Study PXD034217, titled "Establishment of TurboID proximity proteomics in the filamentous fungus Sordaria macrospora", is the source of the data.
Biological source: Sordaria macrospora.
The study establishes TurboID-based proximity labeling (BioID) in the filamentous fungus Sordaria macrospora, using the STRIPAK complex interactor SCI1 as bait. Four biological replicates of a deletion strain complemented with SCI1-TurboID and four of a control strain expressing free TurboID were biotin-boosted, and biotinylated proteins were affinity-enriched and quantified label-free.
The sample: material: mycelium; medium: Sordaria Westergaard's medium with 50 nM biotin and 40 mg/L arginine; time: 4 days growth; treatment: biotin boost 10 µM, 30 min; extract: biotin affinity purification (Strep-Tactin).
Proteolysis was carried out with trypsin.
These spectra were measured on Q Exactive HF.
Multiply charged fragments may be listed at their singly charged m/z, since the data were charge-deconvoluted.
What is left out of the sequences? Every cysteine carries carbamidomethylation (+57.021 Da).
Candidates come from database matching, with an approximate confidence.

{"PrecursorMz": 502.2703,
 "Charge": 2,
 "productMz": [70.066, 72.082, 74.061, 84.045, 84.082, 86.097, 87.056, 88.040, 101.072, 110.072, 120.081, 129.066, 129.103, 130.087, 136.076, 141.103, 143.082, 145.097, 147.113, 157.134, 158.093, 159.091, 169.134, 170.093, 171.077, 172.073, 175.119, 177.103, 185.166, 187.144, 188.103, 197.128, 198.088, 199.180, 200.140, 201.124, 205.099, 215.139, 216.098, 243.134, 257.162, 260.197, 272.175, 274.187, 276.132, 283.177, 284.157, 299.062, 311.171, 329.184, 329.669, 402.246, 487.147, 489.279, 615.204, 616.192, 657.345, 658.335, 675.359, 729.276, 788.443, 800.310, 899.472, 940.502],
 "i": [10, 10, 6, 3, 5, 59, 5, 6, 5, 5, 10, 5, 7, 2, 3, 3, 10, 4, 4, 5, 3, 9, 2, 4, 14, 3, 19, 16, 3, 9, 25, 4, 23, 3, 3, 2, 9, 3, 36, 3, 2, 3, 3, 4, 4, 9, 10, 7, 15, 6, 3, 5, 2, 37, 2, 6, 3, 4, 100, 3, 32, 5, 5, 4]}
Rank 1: NTIWSQVR
Confidence in the match: 0.99
PTMs: none | Calculated mass: 1002.5247 Da | Error: +1.4 ppm | Explained intensity: 68% | Cleavages seen: 6 of 7 | Protein match: Fruit body lectin homologue (tap1, Q50IV4) | Species: Sordaria macrospora
Annotation: 675.359 is y5 | 86.097 is imm. L/I | 489.279 is y4 | 216.098 is b2 | 788.443 is y6 | 188.103 is a2 | 198.088 is b2-H2O | 175.119 is y1 | 311.171 is b3-H2O | 72.082 is imm. V | 187.144 is int. TI-CO | 159.091 is imm. W | 74.061 is imm. T | 329.184 is b3 | 87.056 is a1 | 101.072 is imm. Q | 402.246 is y3 | 197.128 is int. TI-H2O | 658.335 is y5-NH3 | 274.187 is y2 | 158.093 is y1-NH3 | 215.139 is int. TI | 329.669 is y5-NH3(2+) | 657.345 is y5-H2O | 84.045 is imm. Q-NH3 | 257.162 is y2-NH3